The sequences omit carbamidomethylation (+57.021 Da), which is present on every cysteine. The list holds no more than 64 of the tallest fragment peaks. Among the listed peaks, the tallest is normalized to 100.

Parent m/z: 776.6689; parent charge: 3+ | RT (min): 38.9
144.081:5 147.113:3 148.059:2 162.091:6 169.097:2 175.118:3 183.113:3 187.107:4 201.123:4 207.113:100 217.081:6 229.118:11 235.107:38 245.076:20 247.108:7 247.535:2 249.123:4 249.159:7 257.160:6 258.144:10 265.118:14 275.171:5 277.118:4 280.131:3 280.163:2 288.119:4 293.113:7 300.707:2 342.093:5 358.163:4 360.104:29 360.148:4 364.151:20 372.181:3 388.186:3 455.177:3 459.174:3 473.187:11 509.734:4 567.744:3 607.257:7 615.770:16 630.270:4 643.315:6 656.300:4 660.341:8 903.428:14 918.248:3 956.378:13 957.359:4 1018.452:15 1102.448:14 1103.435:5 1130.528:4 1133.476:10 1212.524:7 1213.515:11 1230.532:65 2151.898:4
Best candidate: SFEYLDEDVPDDNENRDQK
Match confidence: 99%
Precursor mass error: +1.0 ppm | Explained intensity: 80% | Bond coverage: 9 of 18 | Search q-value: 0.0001 | Protein: Zuotin (MMYC01_206854, A0A175VZQ4) | Protein positions: 238-256 | Order taken from the database: S1-F2, Y4-V9, N13-E14, N15-D17
Peak labels:
y(1)	147.11
y(2)	275.17
y(5)	660.34
y(7)	903.43
y(8)	1018.45
y(8) 2+	509.73
y(9)	1133.48
y(10)	1230.53
y(10) 2+	615.77
b(2)	235.11
b(3)	364.15
y(2)-H2O	257.16
y(2)-NH3	258.14
y(5)-NH3	643.32
y(10)-H2O	1212.52
y(10)-NH3	1213.52
y(10)-NH3 2+	607.26
y(11)-H2O 2+	656.30
a(2)	207.11
internal LD-CO	201.12
internal DE-CO	217.08
internal LD	229.12
internal DE	245.08
internal FE-CO	249.12
internal EY-CO	265.12
internal FE	277.12
internal EY	293.11
internal DED-H2O	342.09
internal LDE	358.16
internal DED	360.10
internal DEDV	459.17
internal LDED	473.19

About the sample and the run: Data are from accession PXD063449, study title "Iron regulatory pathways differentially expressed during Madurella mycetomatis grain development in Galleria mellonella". Organism of origin: Madurella mycetomatis. Sample conditions: strain: MM55; material: mycelia; treatment: iron limitation; time: 7 days; medium: iron-deplete yeast nitrogen base with glucose and glutamine, pH 6.5; extract: SDS lysate, FASP tryptic digest. Digestion was done with trypsin. Acquisition: HCD on Q Exactive.